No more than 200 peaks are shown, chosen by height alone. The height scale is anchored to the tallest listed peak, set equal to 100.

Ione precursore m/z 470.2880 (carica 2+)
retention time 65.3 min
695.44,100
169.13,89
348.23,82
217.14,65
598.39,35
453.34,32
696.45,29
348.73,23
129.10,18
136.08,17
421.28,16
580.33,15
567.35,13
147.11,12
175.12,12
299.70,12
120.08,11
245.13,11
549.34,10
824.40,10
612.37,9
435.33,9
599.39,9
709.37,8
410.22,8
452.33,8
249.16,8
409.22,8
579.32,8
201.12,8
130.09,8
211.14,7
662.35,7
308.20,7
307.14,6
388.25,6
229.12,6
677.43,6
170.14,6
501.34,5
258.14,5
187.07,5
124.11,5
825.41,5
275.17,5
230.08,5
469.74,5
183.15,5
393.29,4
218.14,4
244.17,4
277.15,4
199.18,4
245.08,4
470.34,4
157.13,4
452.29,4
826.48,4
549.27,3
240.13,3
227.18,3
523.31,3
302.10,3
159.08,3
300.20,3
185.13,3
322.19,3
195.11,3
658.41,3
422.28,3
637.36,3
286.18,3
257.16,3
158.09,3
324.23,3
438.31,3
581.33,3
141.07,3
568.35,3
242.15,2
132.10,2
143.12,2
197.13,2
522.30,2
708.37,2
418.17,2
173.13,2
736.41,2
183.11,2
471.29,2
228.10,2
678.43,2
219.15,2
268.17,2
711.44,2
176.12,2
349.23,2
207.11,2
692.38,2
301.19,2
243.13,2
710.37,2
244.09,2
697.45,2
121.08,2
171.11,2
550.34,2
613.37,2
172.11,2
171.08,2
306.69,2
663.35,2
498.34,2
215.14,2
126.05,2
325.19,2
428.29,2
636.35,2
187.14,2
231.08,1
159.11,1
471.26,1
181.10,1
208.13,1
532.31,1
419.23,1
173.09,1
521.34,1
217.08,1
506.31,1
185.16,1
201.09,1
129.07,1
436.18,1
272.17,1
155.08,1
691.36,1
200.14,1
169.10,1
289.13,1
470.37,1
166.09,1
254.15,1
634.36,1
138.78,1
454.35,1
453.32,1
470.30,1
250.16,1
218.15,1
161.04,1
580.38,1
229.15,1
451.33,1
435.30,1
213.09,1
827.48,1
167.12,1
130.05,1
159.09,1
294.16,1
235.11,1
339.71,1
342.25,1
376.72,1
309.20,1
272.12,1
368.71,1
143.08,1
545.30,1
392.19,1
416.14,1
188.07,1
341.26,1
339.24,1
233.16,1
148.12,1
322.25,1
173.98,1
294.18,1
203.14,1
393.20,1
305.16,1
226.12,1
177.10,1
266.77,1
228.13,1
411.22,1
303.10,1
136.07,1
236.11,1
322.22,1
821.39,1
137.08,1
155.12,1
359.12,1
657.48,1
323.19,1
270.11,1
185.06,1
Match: LMPPLIQK
Probability correct: 99%
Calculated monoisotopic mass: 938.5623 Da; Precursor error: -0.9 ppm; Residues the ladder does not order: L1-M2
Ion assignments: y1 147.11; y2 275.17; y3 388.25; y4 501.34; y5 598.39; y5^2 299.70; y6 695.44; y6^2 348.23; b2 245.13; y1-H2O 129.10; y1-NH3 130.09; y2-H2O 257.16; y2-NH3 258.14; y6-NH3^2 339.71; a2 217.14; internal-PP-CO 167.12; internal-PL-CO 183.15; internal-PP 195.11; internal-LI-CO 199.18; internal-PL 211.14; internal-LI 227.18; internal-IQ 242.15; internal-PPL 308.20; internal-PLI 324.23; internal-PPLI 421.28; internal-PLIQ 452.29; internal-PPLIQ 549.34; y1+i 148.12; a2+i 218.14; y5^2+i 300.20; internal-PPL+i 309.20; y6^2+i 348.73; y6^2+2i 349.23; internal-PPLI+i 422.28; internal-PPLIQ+i 550.34; y5+i 599.39; y6+i 696.45; y6+2i 697.45

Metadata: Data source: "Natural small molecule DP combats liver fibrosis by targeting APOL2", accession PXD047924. Sample from Homo sapiens. Sample conditions: strain: LX-2; material: hepatic stellate cell lysate (in vitro labeling); comparison: 10 µM DP-PT probe versus 10 µM DP-PT probe plus 50 µM DP. Protein cleavage by trypsin. How were the spectra acquired? On Q Exactive, using HCD.